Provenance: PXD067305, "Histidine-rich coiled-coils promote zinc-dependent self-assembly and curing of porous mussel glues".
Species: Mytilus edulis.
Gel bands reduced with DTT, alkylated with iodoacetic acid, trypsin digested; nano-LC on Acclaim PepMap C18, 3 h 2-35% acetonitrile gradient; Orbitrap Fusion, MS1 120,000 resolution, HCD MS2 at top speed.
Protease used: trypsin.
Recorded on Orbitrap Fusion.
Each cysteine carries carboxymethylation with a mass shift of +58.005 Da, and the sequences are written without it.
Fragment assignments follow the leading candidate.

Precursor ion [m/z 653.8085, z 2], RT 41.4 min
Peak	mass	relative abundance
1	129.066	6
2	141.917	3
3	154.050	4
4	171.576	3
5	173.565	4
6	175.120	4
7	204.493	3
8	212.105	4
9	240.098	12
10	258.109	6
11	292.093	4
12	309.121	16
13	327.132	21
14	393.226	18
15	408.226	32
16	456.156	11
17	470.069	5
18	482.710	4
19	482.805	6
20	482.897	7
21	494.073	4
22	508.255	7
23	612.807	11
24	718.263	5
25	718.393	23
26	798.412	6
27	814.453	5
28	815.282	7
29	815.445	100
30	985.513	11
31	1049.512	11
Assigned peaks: y(7) at 815.445; y(7)(2+) at 408.226; y(6) at 718.393; b(3)-H2O at 327.132; y(3) at 393.226; b(2)-H2O at 240.098; y(9)-CH4SO at 985.513; y(9) at 1049.512; y(4) at 508.255; y(7)-NH3 at 798.412; b(2) at 258.109; y(1) at 175.120
ID: EQSM(+15.99)PPIN(+0.98)FAR - 0.99
Chemical formula: C56H87N15O19S | Precursor error: +0.1 ppm | Bond coverage: 6 of 10 | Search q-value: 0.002 | Stretches of unproven order: E1-Q2, S3-M4, P6-I7, F9-A10